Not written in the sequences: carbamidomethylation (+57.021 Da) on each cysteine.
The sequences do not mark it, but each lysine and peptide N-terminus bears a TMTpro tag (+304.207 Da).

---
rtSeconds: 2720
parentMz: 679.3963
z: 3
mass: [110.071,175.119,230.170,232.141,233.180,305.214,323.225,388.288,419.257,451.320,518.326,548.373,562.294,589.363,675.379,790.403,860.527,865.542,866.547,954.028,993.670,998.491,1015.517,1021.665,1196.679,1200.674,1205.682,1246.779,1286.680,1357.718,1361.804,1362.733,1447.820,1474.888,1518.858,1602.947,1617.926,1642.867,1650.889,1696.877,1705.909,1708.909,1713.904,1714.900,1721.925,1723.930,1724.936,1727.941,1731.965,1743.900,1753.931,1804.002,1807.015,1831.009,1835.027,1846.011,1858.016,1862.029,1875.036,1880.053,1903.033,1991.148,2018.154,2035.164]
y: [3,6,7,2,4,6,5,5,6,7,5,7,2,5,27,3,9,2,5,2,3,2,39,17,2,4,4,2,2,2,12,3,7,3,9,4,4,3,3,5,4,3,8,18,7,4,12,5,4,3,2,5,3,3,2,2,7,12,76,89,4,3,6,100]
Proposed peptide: NVAKPQDLQTTGR - very high, 99%
Modifications: only the fixed ones; Molecular formula: C75[13C]14H152N22[15N]4O27; Theoretical neutral mass: 2035.1671 Da; Bond coverage: 10 of 12; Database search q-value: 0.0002; Residues whose order the peaks leave open: P5-Q6
Peak assignments: 175.119 y1; 232.141 y2; 562.294 y5; 675.379 y6; 790.403 y7; 1015.517 y9; 1447.820 y10; 1518.858 y11; 1617.926 y12; 419.257 b1; 518.326 b2; 589.363 b3; 1021.665 b4; 1246.779 b6; 1361.804 b7; 1474.888 b8; 1602.947 b9; 998.491 y9-NH3; 993.670 a4; 305.214 cleaved tag

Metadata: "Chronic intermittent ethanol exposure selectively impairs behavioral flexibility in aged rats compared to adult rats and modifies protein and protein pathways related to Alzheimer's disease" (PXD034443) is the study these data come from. Organism(s): Rattus norvegicus. Experimental condition: material: hippocampus; time: young adult (8 weeks old at start); tmt mix: ethanol gavage and water gavage rats; fraction: 8. Enzyme: trypsin. Spectra were acquired on Q Exactive HF.